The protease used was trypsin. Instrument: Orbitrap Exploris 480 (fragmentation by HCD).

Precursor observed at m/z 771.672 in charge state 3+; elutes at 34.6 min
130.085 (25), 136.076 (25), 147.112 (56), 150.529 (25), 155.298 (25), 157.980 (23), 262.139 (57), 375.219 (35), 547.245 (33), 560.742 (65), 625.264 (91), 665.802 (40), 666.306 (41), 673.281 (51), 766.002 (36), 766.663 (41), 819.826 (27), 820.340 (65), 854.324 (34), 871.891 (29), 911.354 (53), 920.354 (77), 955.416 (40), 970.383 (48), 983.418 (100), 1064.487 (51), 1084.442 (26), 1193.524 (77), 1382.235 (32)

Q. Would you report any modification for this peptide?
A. No reportable modification.

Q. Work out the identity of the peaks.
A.
147.112,y1
262.139,y2
375.219,y3
1064.487,y9
1193.524,y10
665.802,y11++
673.281,b6
983.418,b8
560.742,b9++
625.264,b10++
819.826,b13++
920.354,b15++
130.085,y1-NH3
854.324,b14-H2O++
911.354,b15-H2O++
955.416,a8
766.002,parent-NH3+++
136.076,imm Y
666.306,y11++ iso1

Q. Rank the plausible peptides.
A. TREGNDFYHEMEESNVLDK
How sure: very strong, 99%

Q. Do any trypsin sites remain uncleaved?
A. 1 found, after R2.

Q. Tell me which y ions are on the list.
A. y1, y2, y3, y9, y10 and y11.